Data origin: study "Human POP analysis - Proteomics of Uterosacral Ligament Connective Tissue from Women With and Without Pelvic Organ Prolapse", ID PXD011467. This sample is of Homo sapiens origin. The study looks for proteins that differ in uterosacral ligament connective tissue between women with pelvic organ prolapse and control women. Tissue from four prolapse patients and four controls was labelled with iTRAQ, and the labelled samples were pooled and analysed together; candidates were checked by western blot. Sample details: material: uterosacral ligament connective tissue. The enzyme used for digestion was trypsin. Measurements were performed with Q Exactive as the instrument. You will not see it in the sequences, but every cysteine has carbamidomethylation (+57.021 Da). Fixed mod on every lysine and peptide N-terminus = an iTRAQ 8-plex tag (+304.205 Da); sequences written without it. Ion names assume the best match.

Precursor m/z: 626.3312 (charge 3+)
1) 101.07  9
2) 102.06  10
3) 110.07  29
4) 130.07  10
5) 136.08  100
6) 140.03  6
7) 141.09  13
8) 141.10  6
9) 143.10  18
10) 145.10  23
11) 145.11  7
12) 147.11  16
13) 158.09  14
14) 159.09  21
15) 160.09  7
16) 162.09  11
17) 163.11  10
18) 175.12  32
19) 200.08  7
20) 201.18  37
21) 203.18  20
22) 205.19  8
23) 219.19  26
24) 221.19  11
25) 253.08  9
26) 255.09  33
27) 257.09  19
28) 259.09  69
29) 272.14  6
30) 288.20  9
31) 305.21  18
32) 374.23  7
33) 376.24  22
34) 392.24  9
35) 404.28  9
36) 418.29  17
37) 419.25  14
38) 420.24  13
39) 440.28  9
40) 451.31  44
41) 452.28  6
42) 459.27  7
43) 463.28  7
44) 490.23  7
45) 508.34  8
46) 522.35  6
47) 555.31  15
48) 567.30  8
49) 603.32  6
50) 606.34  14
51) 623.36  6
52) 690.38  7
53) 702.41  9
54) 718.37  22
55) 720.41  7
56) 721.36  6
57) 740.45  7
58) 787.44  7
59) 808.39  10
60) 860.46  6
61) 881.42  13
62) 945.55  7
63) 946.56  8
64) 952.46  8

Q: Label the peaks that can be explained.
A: 136.08 [imm Y], 158.09 [y1-NH3], 175.12 [y1], 272.14 [y2-NH3], 305.21 [tag ion], 376.24 [b1], 463.28 [b2], 490.23 [y4], 603.32 [y5], 702.41 [b5-H2O], 720.41 [b5], 881.42 [y7]

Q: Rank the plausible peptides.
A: ASLGSLYDYINSNR, probability 0.99

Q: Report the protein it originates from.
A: Mitogen-activated protein kinase kinase kinase 20 (MAP3K20, Q9NYL2), residues 85 to 98.

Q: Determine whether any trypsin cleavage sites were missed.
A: None were missed.

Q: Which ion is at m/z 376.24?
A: mz=376.24; ion=b1; description=the first residue (A), charge 1+